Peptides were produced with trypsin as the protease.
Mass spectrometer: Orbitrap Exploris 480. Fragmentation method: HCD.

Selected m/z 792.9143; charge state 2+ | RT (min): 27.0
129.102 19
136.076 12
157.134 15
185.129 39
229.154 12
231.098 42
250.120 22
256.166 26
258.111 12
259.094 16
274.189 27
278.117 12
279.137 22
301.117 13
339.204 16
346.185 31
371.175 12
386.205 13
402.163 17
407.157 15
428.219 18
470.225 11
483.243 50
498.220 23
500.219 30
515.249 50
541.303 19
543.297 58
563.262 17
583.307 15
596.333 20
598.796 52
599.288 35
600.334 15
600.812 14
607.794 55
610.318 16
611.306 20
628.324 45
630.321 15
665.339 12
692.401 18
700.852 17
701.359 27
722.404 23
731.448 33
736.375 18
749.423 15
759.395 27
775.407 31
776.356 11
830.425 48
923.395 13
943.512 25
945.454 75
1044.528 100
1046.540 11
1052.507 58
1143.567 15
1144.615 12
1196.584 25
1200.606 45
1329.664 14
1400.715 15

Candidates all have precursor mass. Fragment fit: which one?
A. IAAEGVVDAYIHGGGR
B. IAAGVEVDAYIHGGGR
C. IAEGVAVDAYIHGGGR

The answer is A.

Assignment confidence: high
Ion assignments:
- 136.076: imm. Y
- 157.134: a2
- 185.129: b2
- 256.166: b3
- 258.111: internal AEG
- 346.185: y4
- 483.243: y5
- 541.303: b6
- 596.333: y6
- 600.812: y12++
- 665.339: y13++
- 700.852: y14++
- 701.359: y14++ iso1
- 736.375: y15++
- 759.395: y7
- 830.425: y8
- 945.454: y9
- 1044.528: y10
- 1200.606: y12
- 1329.664: y13
- 1400.715: y14